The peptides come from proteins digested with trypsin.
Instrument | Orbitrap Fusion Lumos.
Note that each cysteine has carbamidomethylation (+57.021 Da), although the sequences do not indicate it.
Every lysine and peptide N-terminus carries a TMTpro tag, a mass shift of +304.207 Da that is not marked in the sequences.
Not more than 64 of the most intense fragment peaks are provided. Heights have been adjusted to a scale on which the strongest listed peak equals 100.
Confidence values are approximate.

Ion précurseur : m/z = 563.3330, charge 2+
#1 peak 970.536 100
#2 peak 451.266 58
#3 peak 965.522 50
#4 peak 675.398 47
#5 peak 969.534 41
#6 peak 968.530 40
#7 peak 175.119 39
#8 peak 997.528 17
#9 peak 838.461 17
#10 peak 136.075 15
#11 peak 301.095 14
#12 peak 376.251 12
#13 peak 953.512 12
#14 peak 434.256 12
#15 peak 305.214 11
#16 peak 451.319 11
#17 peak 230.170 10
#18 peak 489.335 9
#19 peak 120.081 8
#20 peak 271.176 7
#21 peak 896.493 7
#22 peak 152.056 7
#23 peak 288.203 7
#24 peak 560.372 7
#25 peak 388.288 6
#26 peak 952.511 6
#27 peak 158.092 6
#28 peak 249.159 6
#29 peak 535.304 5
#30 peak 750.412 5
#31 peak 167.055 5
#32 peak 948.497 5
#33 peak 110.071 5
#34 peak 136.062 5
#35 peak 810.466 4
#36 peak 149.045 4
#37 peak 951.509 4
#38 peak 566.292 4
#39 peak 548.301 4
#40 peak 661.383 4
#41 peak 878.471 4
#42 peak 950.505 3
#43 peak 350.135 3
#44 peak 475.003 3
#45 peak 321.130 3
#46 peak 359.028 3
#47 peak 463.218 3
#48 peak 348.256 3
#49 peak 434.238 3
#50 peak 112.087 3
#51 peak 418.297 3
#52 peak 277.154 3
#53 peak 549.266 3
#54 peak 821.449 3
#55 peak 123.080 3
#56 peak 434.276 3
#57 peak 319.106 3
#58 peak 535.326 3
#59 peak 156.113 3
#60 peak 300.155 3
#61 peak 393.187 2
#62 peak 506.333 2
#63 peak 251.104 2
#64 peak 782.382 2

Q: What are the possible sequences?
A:
1. AIADYLR - 90%
2. ALADYIR - 10%
The sequence fits with Ile and with Leu.

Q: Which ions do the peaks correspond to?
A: imm R-NH3 112.087, imm Y 136.075, y1-NH3 158.092, y1 175.119, y2-NH3 271.176, y2 288.203, int. IAD 300.155, intact tag 305.214, a1 348.256, int. ADY 350.135, b1 376.251, y3-NH3 434.238, y3 451.266, int. IADY 463.218, b2 489.335, y4-NH3 549.266, b3 560.372, y4 566.292, b4 675.398, y6 750.412, a5 810.466, b5 838.461